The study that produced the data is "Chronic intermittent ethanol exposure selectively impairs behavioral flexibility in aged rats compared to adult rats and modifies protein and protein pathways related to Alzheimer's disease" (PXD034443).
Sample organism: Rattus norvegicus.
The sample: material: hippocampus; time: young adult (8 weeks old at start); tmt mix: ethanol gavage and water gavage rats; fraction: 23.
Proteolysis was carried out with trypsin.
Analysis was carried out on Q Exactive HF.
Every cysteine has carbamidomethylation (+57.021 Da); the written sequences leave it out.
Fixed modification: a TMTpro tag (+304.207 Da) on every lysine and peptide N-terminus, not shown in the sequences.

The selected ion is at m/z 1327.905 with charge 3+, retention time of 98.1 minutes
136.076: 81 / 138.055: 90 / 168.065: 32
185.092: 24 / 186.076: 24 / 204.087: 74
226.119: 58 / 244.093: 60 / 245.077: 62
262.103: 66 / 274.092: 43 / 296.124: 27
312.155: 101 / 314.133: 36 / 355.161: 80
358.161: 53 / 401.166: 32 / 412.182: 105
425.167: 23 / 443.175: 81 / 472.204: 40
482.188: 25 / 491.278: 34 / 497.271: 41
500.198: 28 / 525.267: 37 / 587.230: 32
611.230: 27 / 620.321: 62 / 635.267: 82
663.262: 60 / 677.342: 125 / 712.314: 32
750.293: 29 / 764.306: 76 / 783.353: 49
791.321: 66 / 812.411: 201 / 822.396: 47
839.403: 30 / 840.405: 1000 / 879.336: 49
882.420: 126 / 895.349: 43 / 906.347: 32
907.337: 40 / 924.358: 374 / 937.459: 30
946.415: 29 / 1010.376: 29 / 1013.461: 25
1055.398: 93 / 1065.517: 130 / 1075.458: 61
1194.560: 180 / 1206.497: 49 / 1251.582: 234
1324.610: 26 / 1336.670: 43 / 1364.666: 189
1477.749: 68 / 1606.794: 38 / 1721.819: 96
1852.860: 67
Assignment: GEEGYPQEGILEDMPVDPSSEAYEMPSEEGYQD, probability 0.99
Modified residues: only the fixed ones
Chemical formula: C164[13C]7H250N36[15N]2O67S2
Calculated monoisotopic mass: 3980.6940 Da
Intensity explained: 80%
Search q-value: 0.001
Protein: Alpha-synuclein (Snca, P37377)
Species: Rattus norvegicus
Measured neutral mass: 3980.693 Da
Termini: one end was not made by the enzyme
Residues whose order the peaks leave open: G1-E2, P15-E24, P26-E28, Q32-D33
Assignments:
136.076,Y immonium
185.092,int(PS)
226.119,int(PQ)
244.093,y(2)-H2O
245.077,y(2)-NH3
262.103,y(2)
296.124,int(PSE-H2O)
312.155,int(PVD)
314.133,int(PSE)
355.161,int(PQE)
358.161,int(LED)
401.166,int(PSSE)
412.182,int(PQEG)
425.167,y(3)
443.175,int(PSEE)
472.204,int(PSSEA)
482.188,y(4)
491.278,b(2)
500.198,int(PSEEG)
525.267,int(PQEGI)
611.230,y(5)
620.321,b(3)
635.267,int(PSSEAY)
663.262,int(PSEEGY)
677.342,b(4)
812.411,a(5)
822.396,b(5)-H2O
840.405,b(5)
906.347,y(8)-H2O
907.337,y(8)-NH3
924.358,y(8)
937.459,b(6)
1055.398,y(9)
1065.517,b(7)
1194.560,b(8)
1251.582,b(9)
1336.670,a(10)
1364.666,b(10)
1477.749,b(11)
1606.794,b(12)
1721.819,b(13)
1852.860,b(14)